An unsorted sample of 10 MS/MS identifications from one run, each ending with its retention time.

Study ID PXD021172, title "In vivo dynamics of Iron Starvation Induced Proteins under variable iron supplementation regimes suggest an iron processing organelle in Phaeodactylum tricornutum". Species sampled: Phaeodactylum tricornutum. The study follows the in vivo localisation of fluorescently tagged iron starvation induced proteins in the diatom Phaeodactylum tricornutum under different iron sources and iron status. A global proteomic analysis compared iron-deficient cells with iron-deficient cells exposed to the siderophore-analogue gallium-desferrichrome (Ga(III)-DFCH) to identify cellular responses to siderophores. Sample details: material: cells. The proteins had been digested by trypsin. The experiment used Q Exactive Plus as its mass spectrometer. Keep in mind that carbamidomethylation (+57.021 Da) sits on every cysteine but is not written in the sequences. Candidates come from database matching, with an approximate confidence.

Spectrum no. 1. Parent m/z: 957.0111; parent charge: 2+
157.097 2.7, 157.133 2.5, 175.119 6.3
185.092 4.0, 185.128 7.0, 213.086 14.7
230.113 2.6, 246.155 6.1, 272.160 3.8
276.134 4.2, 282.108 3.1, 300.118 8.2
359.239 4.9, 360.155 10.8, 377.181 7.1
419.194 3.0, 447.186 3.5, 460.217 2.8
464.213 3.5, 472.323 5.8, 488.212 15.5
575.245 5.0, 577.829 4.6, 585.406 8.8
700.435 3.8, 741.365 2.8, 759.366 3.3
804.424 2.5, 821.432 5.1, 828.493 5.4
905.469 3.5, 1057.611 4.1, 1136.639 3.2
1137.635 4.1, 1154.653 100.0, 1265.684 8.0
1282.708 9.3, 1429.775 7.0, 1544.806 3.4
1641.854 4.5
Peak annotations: 175.119 (y1), 246.155 (y2), 359.239 (y3), 472.323 (y4), 585.406 (y5), 700.435 (y6), 828.493 (y7), 1154.653 (y10), 577.829 (y10++), 1282.708 (y11), 1429.775 (y12), 1544.806 (y13), 1641.854 (y14), 821.432 (y14++), 185.128 (b2), 272.160 (b3), 759.366 (b7), 1136.639 (y10-H2O), 1265.684 (y11-NH3), 157.133 (a2), 157.097 (SP-CO internal), 185.092 (SP internal), 213.086 (PD internal), 230.113 (TQ internal), 276.134 (FQ internal), 282.108 (SPD-H2O internal), 300.118 (SPD internal), 360.155 (PDF internal), 447.186 (SPDF internal), 488.212 (PDFQ internal), 1137.635 (y10-H2O M+1)
Suggested sequence: IASPDFQPTQQDILLAR (0.99)
Retention time: 57.6 min

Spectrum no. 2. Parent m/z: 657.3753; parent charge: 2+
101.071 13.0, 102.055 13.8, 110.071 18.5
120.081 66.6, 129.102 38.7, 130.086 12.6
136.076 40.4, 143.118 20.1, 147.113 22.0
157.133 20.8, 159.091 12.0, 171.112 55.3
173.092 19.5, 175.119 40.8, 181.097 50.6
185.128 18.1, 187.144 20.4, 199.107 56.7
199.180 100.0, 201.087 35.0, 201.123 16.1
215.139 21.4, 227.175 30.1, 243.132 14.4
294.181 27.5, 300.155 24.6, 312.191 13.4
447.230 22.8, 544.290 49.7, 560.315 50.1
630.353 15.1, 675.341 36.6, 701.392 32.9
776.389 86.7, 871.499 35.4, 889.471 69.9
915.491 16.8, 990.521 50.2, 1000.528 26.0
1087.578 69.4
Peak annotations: 175.119 (y1), 447.230 (y4), 560.315 (y5), 675.341 (y6), 776.389 (y7), 889.471 (y8), 990.521 (y9), 1087.578 (y10), 544.290 (y10++), 227.175 (b2), 199.180 (a2), 157.133 (LA-CO internal), 171.112 (PT-CO internal), 181.097 (PT-H2O internal), 185.128 (LA internal), 187.144 (TL-CO internal), 199.107 (PT internal), 215.139 (TL internal), 294.181 (LPT-H2O internal), 300.155 (DLA internal), 312.191 (LPT internal)
Suggested sequence: LLPTLTDLANSR (0.99)
Retention time: 57.1 min

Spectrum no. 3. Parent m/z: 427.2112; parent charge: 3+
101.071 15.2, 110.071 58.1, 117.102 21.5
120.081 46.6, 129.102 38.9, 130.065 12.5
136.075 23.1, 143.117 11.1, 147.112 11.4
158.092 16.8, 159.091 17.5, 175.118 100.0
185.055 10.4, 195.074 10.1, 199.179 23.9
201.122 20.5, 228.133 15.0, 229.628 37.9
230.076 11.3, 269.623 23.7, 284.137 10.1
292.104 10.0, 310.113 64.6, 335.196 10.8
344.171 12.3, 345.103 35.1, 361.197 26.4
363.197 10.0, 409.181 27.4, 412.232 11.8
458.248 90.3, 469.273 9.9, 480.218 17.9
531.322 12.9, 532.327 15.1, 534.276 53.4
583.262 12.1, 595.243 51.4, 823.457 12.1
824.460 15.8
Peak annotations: 175.118 (y1), 361.197 (y2), 458.248 (y3), 229.628 (y3++), 310.113 (b3), 409.181 (b4), 480.218 (b5), 595.243 (b6), 158.092 (y1-NH3), 344.171 (y2-NH3), 292.104 (b3-H2O), 228.133 (LN internal), 284.137 (PW internal), 110.071 (imm. H), 159.091 (imm. W)
Suggested sequence: DGHVADLNPWR (0.99)
Retention time: 39.8 min

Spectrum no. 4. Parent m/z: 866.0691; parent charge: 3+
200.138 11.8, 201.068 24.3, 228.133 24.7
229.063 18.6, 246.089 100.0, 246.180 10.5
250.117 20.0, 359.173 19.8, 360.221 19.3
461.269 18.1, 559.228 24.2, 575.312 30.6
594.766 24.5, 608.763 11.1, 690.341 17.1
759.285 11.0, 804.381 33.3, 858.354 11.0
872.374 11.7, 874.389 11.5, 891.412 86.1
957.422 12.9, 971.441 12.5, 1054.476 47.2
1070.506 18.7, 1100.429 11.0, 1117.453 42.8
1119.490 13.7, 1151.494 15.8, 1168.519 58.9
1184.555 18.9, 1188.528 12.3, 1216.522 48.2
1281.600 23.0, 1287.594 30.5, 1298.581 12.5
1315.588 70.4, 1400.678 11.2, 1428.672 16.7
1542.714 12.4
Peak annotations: 246.180 (y2), 360.221 (y3), 461.269 (y4), 575.312 (y5), 690.341 (y6), 804.381 (y7), 891.412 (y8), 1054.476 (y9), 1168.519 (y10), 1281.600 (y11), 246.089 (b2), 359.173 (b3), 1117.453 (b9), 559.228 (b9++), 1216.522 (b10), 608.763 (b10++), 1315.588 (b11), 1428.672 (b12), 1542.714 (b13), 874.389 (y8-NH3), 1151.494 (y10-NH3), 229.063 (b2-NH3), 1100.429 (b9-NH3), 1188.528 (a10), 1287.594 (a11), 1400.678 (a12), 200.138 (NL-CO internal), 228.133 (NL internal)
Suggested sequence: MNLEENDRDVVINYSNDNTNVK (0.99)
Retention time: 41.1 min

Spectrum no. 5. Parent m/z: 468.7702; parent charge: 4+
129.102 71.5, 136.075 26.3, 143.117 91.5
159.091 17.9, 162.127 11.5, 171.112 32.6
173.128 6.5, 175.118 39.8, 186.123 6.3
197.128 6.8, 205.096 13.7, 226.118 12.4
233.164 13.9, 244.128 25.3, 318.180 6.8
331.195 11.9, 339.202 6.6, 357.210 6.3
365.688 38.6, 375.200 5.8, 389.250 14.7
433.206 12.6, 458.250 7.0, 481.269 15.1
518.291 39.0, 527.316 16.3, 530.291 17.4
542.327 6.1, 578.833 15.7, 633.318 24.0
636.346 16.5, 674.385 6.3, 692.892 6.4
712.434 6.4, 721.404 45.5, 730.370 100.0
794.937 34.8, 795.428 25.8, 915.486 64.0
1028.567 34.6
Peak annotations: 175.118 (y1), 389.250 (y3), 518.291 (y4), 633.318 (y5), 730.370 (y6), 365.688 (y6++), 915.486 (y8), 458.250 (y8++), 1028.567 (y9), 578.833 (y10++), 636.346 (y11++), 692.892 (y12++), 721.404 (y13++), 481.269 (y13+++), 794.937 (y14++), 530.291 (y14+++), 171.112 (b2), 186.123 (y3-H2O++), 143.117 (a2), 205.096 (FG internal), 244.128 (DK internal), 318.180 (GLF internal), 357.210 (LDK internal), 375.200 (GLFG internal), 433.206 (FGLD internal)
Suggested sequence: IGLFGLDKLGKPDETIR (0.99)
Retention time: 52.6 min

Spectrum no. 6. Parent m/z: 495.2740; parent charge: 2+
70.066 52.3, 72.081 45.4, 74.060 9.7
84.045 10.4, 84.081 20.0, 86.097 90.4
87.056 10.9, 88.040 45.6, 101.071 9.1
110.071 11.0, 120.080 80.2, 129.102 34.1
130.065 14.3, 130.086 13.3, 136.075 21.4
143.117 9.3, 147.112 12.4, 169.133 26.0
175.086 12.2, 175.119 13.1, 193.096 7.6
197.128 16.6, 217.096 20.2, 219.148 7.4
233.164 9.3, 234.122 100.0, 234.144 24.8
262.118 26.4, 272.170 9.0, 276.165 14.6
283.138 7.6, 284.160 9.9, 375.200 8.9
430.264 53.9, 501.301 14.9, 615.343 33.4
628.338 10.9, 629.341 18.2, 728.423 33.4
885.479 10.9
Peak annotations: 147.112 (y1), 234.144 (y2), 430.264 (y4), 501.301 (y5), 615.343 (y6), 728.423 (y7), 262.118 (b2), 375.200 (b3), 129.102 (y1-H2O), 130.086 (y1-NH3), 87.056 (a1), 234.122 (a2), 169.133 (PV-CO internal), 197.128 (PV internal), 283.138 (NAP internal), 284.160 (PVS internal), 70.066 (imm. P), 72.081 (imm. V), 84.081 (imm. K-NH3), 86.097 (imm. L/I), 120.080 (imm. F)
Suggested sequence: NFINAPVSK (0.99)
Retention time: 31.3 min

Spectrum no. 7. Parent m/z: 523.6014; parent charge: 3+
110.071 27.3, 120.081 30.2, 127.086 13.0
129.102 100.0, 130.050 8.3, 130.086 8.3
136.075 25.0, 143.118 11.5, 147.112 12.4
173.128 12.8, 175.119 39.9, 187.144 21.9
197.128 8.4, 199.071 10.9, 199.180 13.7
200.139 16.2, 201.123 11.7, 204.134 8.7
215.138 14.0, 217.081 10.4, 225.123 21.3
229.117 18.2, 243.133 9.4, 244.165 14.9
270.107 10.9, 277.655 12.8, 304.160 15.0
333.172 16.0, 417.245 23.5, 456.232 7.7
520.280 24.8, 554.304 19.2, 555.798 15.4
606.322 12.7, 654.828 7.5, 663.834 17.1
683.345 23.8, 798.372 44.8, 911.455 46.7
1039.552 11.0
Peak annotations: 175.119 (y1), 304.160 (y2), 417.245 (y3), 554.304 (y4), 277.655 (y4++), 683.345 (y5), 798.372 (y6), 911.455 (y7), 456.232 (y7++), 1039.552 (y8), 520.280 (y8++), 555.798 (y9++), 606.322 (y10++), 663.834 (y11++), 130.050 (b1), 243.133 (b2), 333.172 (y5-H2O++), 654.828 (y11-H2O++), 225.123 (b2-H2O), 215.138 (a2), 199.071 (DT-H2O internal), 200.139 (AK internal), 201.123 (LD-CO internal), 217.081 (DT internal), 229.117 (LD internal), 110.071 (imm. H)
Suggested sequence: (ac)-SLDTAKIDEHIER (0.99)
Retention time: 35.9 min

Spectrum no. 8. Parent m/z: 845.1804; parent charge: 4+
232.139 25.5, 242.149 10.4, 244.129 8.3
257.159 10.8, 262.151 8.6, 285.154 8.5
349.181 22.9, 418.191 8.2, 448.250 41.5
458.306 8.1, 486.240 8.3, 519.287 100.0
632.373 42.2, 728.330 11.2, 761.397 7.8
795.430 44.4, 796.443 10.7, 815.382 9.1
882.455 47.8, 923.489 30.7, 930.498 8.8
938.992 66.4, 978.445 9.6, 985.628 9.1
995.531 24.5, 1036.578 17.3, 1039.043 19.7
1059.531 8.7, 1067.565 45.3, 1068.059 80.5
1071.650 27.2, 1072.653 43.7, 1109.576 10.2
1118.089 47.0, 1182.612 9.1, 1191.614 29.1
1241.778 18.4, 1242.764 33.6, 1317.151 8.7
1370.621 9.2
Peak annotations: 262.151 (y2), 349.181 (y3), 448.250 (y4), 519.287 (y5), 632.373 (y6), 795.430 (y7), 923.489 (y9), 1036.578 (y10), 761.397 (y14++), 882.455 (y16++), 938.992 (y17++), 995.531 (y18++), 1039.043 (y19++), 1067.565 (y20++), 1118.089 (y21++), 1191.614 (y22++), 930.498 (y17-NH3++), 1109.576 (y21-NH3++), 1182.612 (y22-H2O++), 815.382 (b10-H2O), 978.445 (b11-H2O), 1370.621 (b15-H2O), 242.149 (LGA internal), 244.129 (SGV internal), 1068.059 (y20++ M+1)
Suggested sequence: ISSSGVSGASYFTGSIINQVRDDLGAYLAVSSR (0.99)
Retention time: 90.7 min

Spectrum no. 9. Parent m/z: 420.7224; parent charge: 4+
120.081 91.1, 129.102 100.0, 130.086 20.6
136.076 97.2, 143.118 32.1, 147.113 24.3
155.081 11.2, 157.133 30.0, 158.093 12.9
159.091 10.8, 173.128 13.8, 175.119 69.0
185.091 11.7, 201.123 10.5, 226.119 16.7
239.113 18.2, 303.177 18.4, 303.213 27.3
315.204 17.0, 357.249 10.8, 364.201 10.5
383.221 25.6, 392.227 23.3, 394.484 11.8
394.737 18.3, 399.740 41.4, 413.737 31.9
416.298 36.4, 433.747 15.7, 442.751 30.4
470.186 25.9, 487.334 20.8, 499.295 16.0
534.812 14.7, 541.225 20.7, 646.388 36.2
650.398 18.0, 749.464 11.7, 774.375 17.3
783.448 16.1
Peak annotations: 147.113 (y1), 303.213 (y2), 416.298 (y3), 646.388 (y5), 783.448 (y6), 392.227 (y6++), 442.751 (y7++), 499.295 (y8++), 534.812 (y9++), 470.186 (b4), 541.225 (b5), 129.102 (y1-H2O), 130.086 (y1-NH3), 383.221 (y6-H2O++), 433.747 (y7-H2O++), 185.091 (a2)
Suggested sequence: DPQEAAALTHTELRK (0.99)
Retention time: 24.7 min

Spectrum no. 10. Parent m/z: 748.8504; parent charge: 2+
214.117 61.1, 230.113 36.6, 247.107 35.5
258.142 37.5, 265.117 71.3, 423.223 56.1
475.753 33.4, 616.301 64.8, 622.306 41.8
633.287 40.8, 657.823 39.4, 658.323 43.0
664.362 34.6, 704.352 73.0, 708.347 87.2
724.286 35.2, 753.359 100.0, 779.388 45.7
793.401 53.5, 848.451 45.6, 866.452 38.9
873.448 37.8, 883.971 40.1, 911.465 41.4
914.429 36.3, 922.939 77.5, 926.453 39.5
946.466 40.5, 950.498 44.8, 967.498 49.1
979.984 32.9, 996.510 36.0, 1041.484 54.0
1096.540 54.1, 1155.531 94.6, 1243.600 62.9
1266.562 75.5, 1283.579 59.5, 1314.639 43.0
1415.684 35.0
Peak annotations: 423.223 (y3), 664.362 (y5), 779.388 (y6), 926.453 (y7), 1041.484 (y8), 1155.531 (y9), 1283.579 (y10), 214.117 (b2), 258.142 (y2-H2O), 1266.562 (y10-NH3), 633.287 (y10-H2O++)
Suggested sequence: NVQNDFDQLFEK (0.90)
Retention time: 58.9 min